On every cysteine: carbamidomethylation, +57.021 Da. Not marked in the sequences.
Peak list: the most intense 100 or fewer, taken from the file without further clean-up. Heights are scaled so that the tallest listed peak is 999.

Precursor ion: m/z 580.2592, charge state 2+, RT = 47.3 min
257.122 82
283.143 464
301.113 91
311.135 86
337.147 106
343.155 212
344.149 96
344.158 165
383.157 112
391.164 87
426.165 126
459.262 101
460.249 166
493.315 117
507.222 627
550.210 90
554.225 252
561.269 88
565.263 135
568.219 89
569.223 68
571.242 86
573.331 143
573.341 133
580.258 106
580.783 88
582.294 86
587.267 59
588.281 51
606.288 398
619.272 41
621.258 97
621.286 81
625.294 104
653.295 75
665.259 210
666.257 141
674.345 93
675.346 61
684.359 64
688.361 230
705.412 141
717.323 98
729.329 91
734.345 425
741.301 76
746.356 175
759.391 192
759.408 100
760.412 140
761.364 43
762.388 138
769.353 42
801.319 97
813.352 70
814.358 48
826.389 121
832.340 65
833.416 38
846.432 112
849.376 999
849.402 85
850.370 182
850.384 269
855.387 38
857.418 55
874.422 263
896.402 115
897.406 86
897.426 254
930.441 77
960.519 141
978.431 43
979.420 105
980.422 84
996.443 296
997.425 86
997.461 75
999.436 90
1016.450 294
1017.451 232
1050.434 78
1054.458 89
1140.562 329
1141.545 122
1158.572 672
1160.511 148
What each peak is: y2 +TH 257.122; y4 +YS 507.222; y5 +V 606.288; y6 +Q 734.345; y7 +D 849.376; y8 +F 996.443; b2 +YF 311.135; b3 +D 426.165; b4 +Q 554.225; b5 +V 653.295; y5-H2O 588.281; y6-NH3 717.323; y7-NH3 832.340; y8-H2O 978.431; y8-NH3 979.420; a2 283.143; a5 625.294; prec-H2O^2+ 571.242; prec^2+ 580.258; int. FDQ 391.164; y7 isotope 850.384; y8-NH3 isotope 980.422
First choice: YFDQVYSTH, 0.99
Mods: none | Bond coverage: 6 of 8 | Measured neutral mass: 1158.504 Da | Specificity: one end was not made by the enzyme

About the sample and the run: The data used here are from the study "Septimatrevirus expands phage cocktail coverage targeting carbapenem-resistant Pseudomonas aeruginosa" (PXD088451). The sample was digested using trypsin. These spectra were measured on timsTOF HT.